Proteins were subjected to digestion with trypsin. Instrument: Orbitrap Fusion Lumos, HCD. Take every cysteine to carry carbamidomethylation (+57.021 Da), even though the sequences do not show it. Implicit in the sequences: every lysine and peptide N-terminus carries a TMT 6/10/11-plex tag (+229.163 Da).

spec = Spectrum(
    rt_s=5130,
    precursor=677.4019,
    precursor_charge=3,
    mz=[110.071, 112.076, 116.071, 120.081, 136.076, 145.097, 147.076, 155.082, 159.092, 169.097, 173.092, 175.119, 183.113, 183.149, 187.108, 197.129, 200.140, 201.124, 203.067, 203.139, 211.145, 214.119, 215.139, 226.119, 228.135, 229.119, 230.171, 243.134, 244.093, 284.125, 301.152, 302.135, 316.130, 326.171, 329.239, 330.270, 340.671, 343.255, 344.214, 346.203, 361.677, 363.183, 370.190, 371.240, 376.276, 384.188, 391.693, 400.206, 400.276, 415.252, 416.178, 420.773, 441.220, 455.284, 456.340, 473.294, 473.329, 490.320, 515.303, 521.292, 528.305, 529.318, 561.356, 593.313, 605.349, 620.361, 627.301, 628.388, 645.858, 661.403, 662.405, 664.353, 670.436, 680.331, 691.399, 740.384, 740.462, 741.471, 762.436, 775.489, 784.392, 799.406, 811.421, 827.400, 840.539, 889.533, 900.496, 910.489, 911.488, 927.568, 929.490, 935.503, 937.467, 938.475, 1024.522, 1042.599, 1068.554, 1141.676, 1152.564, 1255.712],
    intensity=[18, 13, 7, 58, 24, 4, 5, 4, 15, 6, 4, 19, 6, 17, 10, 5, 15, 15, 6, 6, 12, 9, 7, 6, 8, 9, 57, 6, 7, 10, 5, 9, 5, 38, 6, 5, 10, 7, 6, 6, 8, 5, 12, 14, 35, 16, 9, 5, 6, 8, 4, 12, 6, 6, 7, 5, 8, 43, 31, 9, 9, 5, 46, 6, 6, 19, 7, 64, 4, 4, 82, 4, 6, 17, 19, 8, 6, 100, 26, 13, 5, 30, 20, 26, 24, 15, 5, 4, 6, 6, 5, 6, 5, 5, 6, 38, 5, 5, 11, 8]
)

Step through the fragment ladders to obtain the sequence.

In neutral form, the 3+ precursor at m/z 677.4019 has a mass of 2029.184 Da.

y fragments, read from the C-terminus, starting with one water and one proton (19.018):
y1 376.276: +357.258 = K(+229.16)
y2 490.320: +114.044 = N
y3 561.356: +71.036 = A
y4 662.405: +101.049 = T
y5 775.489: +113.084 = L/I
y6 889.533: +114.044 = N
From the last y ion to the intact peptide (MH+): 1140.66 = unidentified residues

The b ladder begins at 1.007 (a proton) and is read from the N-terminus:
b1 329.239: +328.232 = V with the terminal +229.16
b2 400.276: +71.037 = A
b3 515.303: +115.027 = D
b4 628.388: +113.085 = L/I
b5 741.471: +113.083 = L/I
b6 840.539: +99.068 = V
b7 927.568: +87.029 = S
b8 1042.599: +115.031 = D
b9 1141.676: +99.077 = V
b10 1255.712: +114.036 = N

The match is the peptide VADLLVSDVNITANK. Its calculated mass is 2029.183 Da. The ladders do not distinguish L from I.

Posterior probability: 99%
Interpreted peaks:
- b5, 741.471
- y4, 662.405
- b4, 628.388
- tag ion, 230.171
- y3, 561.356
- y2, 490.320
- b8, 1042.599
- y1, 376.276
- b3, 515.303
- b6, 840.539
- y6, 889.533
- y5, 775.489
- internal VSD-18, 284.125
- internal VSD, 302.135
- b10, 1255.712
- b2, 400.276
- b7, 927.568
- b1, 329.239
- b9, 1141.676
- y2-17, 473.294
- internal SDVN, 416.178
Further peaks fit a co-eluting peptide: GYAVAALENVALWHER [z=3] - y1 175.119, y3 441.220, b3 521.292, b4 620.361, y4 627.301, b5 691.399, y5 740.384, b6 762.436, y6 811.421, y7 910.489, y8 1024.522